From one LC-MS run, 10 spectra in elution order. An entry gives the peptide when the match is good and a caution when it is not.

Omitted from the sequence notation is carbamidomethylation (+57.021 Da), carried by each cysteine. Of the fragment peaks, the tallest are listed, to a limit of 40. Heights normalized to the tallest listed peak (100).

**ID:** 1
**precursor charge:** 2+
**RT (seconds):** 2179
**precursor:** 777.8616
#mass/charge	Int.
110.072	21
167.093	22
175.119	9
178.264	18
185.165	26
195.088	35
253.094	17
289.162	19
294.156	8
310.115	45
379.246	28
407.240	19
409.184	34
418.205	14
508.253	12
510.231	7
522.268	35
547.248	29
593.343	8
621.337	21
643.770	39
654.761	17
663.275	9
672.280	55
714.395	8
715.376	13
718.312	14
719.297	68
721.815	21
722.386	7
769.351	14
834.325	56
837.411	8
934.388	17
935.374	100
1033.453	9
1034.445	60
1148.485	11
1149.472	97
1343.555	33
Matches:
1) IVGHDVTN(deam)GNEEGGR: highly likely, 95%
Molecular formula: C62H99N21O26
From protein: Fructose ABC transporter, substrate-binding protein (frcB, Q2KD00)
Order taken from the database: I1-H4, G9-N10
Labelled peaks: y1 +R = 175.12, y3 +GG = 289.16, y4 +E = 418.21, y5 +E = 547.25, y7 +GN = 718.31, y9 +TN(deam) = 934.39, y10 +V = 1033.45, y11 +D = 1148.49, b4 = 407.24, b5 +D = 522.27, b6 +V = 621.34, b7 +T = 722.39, b8 +N(deam) = 837.41, y13-NH3^2 = 663.28, a2 = 185.17, a4 = 379.25, a6 = 593.34, precursor-NH3^2 = 769.35, internal VGH = 294.16, internal GHD = 310.12, internal VGHD = 409.18, imm H = 110.07

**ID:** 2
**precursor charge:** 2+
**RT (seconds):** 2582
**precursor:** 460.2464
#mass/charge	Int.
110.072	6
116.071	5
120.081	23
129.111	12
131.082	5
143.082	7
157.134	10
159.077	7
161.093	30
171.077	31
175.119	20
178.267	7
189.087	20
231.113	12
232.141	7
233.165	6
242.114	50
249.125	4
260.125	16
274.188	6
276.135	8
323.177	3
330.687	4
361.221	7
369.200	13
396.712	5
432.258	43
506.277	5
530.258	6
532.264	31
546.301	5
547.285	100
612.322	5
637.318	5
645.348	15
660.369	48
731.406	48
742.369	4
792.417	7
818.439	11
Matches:
1) TSALN(deam)ASVR: almost certain, 99%
Molecular formula: C37H66N12O15
From protein: Hypothetical conserved protein (RHE_CH03336, Q2K4Y7)
Order taken from the database: none
Labelled peaks: y1 +R = 175.12, y2 +V = 274.19, y3 +S = 361.22, y4 +A = 432.26, y5 +N(deam) = 547.29, y6 +L = 660.37, y6^2 = 330.69, y7 +A = 731.41, y8 +S = 818.44, b2 +TS = 189.09, b3 +A = 260.13, y5-NH3 = 530.26, b2-H2O = 171.08, b3-H2O = 242.11, a2 = 161.09, internal SA-CO = 131.08, internal SA = 159.08

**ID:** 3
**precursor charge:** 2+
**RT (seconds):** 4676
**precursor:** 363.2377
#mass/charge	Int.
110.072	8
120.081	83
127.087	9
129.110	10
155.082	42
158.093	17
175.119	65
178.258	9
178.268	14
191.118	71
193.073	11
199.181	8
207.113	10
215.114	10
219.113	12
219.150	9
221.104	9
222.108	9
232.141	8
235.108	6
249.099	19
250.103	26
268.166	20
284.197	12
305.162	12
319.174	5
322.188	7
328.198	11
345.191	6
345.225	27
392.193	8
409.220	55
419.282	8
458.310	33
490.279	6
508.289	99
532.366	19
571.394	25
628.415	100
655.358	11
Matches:
1) PGLIIGR: highly likely, 95%
Molecular formula: C33H60N10O8
From protein: Small ribosomal subunit protein uS3 (rpsC, Q2K9L0)
Order taken from the database: none
Labelled peaks: y1 +R = 175.12, y2 +G = 232.14, y3 +I = 345.23, y4 +I = 458.31, y5 +L = 571.39, y6 +G = 628.42, b2 +PG = 155.08, b3 +L = 268.17, y1-NH3 = 158.09, y2-NH3 = 215.11, y3-NH3 = 328.20, a2 = 127.09, internal GLI = 284.20

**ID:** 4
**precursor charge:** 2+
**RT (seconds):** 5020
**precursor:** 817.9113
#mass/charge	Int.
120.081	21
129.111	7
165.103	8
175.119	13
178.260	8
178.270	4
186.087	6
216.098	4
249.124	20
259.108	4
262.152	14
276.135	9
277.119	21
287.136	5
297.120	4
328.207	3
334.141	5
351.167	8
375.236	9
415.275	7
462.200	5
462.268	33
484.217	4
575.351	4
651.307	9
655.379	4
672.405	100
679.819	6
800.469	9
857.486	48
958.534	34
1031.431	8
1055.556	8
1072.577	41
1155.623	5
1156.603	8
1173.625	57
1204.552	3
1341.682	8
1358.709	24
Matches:
1) FQ(deam)GQTNTGQPISLSR: almost certain, 98%
Molecular formula: C69H111N21O25
From protein: Outer membrane lipoprotein omp19 (omp4, Q2K3E7)
Order taken from the database: F1-Q2
Labelled peaks: y1 +R = 175.12, y2 +S = 262.15, y3 +L = 375.24, y4 +S = 462.27, y5 +I = 575.35, y6 +P = 672.41, y7 +Q = 800.47, y8 +G = 857.49, y9 +T = 958.53, y10 +N = 1072.58, y11 +T = 1173.63, y13 +GQ = 1358.71, b2 +FQ(deam) = 277.12, b3 +G = 334.14, b4 +Q = 462.20, y6-NH3 = 655.38, y10-NH3 = 1055.56, y11-H2O = 1155.62, y11-NH3 = 1156.60, y13-NH3 = 1341.68, b2-H2O = 259.11, a2 = 249.12, internal GQ = 186.09, internal TN = 216.10, internal GQT = 287.14, imm F = 120.08

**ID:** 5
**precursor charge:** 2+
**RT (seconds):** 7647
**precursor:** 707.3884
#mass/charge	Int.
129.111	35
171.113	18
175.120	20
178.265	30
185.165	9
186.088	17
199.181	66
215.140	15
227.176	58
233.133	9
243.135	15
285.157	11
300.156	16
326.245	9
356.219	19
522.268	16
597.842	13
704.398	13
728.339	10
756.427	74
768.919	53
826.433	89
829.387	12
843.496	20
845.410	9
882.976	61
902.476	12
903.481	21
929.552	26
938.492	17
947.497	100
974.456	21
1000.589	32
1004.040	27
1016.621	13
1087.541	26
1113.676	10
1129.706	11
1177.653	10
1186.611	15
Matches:
1) ILVIEDDVNLNR selected as M+1: more likely than not, 70%
Labelled peaks: y1 +R = 175.12, y7 = 845.41, y8 +E = 974.46, y9 +I = 1087.54, y10 +V = 1186.61, b2 +IL = 227.18, b3 +V = 326.25, a2 = 199.18

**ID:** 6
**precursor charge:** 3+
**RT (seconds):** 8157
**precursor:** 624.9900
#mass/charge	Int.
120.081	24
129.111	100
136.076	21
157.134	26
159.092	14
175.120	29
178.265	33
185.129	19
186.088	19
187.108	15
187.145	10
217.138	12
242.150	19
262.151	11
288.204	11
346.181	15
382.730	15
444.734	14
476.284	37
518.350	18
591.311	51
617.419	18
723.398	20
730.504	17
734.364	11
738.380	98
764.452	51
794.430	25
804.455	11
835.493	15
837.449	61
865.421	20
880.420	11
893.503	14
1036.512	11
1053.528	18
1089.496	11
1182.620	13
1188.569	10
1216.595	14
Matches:
1) ALAWTLYCVANSPHIR selected as M+1: almost certain, 99%
Molecular formula: C85H130N24O22S
From protein: Probable cytochrome p450 protein (RHE_CH00051, Q2KE52)
Order taken from the database: A1-L2, A3-L6, N11-H14
Labelled peaks: y1 +R = 175.12, y2 +I = 288.20, y6 = 723.40, y7 +A = 794.43, y8 +V = 893.50, y9 +C = 1053.53, y10 +Y = 1216.60, b2 +AL = 185.13, y9-NH3 = 1036.51, a2 = 157.13, imm Y = 136.08, imm W = 159.09

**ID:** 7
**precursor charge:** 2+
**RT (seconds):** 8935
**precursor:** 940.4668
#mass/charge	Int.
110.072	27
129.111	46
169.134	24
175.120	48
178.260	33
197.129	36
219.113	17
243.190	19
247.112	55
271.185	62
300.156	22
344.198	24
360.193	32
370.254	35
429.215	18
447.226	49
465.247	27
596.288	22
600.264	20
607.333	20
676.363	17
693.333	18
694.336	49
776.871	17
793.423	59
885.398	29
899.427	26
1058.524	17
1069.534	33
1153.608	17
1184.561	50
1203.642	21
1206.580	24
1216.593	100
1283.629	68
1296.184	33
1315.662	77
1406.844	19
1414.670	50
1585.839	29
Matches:
1) VVEHMVDAVLYFEGDR selected as M+1: highly likely, 90%
Molecular formula: C84H127N21O26S
From protein: DNA repair protein RadA (radA, Q2KAA3)
Order taken from the database: V1-H4, A8-V9, L10-D15
Labelled peaks: y1 +R = 175.12, y7 = 899.43, y9 +AV = 1069.53, y10 +D = 1184.56, y11 +V = 1283.63, y12 +M = 1414.67, b4 = 465.25, b5 +M = 596.29, imm H = 110.07

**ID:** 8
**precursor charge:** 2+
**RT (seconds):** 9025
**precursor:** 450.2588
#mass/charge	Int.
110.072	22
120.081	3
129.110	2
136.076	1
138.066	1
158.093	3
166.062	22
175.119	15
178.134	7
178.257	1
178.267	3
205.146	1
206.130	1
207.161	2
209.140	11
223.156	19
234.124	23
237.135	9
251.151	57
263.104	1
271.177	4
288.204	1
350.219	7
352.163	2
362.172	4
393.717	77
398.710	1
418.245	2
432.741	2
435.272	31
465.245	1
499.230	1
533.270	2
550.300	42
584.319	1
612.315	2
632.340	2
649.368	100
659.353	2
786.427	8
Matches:
1) LHVDFLR: almost certain, 99%
Molecular formula: C42H66N12O10
From protein: Large ribosomal subunit protein bL25 (rplY, Q2K5U4)
Termini: one end was not made by the enzyme
Order taken from the database: none
Labelled peaks: y1 +R = 175.12, y2 +L = 288.20, y3 +F = 435.27, y4 +D = 550.30, y5 +V = 649.37, y6 +H = 786.43, y6^2 = 393.72, b2 +LH = 251.15, b3 +V = 350.22, b4 +D = 465.25, b5 +F = 612.32, y1-NH3 = 158.09, y2-NH3 = 271.18, y3-NH3 = 418.25, y4-NH3 = 533.27, y5-NH3 = 632.34, a2 = 223.16, a5 = 584.32, internal HV-CO = 209.14, internal HV = 237.14, internal DF = 263.10, internal HVD = 352.16, internal VDF = 362.17, internal HVDF = 499.23, imm H = 110.07, imm F = 120.08

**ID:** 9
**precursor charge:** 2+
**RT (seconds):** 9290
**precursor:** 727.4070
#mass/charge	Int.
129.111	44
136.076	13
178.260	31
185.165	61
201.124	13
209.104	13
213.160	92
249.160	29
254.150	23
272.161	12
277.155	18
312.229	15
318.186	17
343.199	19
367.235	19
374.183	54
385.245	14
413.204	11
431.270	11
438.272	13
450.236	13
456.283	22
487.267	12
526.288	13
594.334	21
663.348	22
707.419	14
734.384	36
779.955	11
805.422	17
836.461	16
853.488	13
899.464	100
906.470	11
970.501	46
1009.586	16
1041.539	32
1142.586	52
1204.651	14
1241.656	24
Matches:
1) VLVTAAPTDVIHAF: almost certain, 99%
Molecular formula: C68H108N16O19
From protein: Cytochrome c oxidase subunit 2 (ctaC, Q2KBM3)
Termini: one end was not made by the enzyme
Order taken from the database: V1-L2, P7-V10, H12-F14
Labelled peaks: y3 +HAF = 374.18, y4 +I = 487.27, y8 = 899.46, y8^2 = 450.24, y9 +A = 970.50, y10 +A = 1041.54, y11 +T = 1142.59, y12 +V = 1241.66, b2 +VL = 213.16, b3 +V = 312.23, a2 = 185.17, internal VT = 201.12, internal HA = 209.10, internal VTA-H2O = 254.15, internal VTA = 272.16, internal VTAA = 343.20, internal LVTA = 385.25, internal PTDV = 413.20, internal PTDVI = 526.29, internal PTDVIH = 663.35

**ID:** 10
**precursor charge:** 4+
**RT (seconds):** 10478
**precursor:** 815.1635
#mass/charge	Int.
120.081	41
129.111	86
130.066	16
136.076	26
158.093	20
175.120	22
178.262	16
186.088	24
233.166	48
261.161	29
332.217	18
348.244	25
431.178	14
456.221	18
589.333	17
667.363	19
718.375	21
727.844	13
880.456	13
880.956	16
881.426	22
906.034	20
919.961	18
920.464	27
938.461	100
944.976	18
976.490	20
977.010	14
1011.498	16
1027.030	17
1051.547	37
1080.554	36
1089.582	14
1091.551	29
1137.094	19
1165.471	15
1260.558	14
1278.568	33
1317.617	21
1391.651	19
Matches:
1) NAGNVVDTDVLGTIEYGAEHLHAPLIVVM(ox)GH: about even, 60%
Labelled peaks: y10 = 1089.58, y16^2 = 880.46, y17^2 +E = 944.98, y20^2 +GTI = 1080.55, y21^2 +L = 1137.09, b2 +NA = 186.09, b5 +GNV = 456.22, a2 = 158.09, imm Y = 136.08, y16^2 iso1 = 880.96

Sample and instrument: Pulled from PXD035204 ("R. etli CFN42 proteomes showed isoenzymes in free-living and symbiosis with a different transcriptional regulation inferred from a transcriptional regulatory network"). The origin of the sample is Rhizobium etli CFN 42. The sample: strain: CFN42; material: free-living cells; setting: free-living culture; time: 6 h growth; medium: minimal medium with ammonium chloride and succinate. Proteins were digested with trypsin. How were the spectra acquired? On LTQ, using HCD.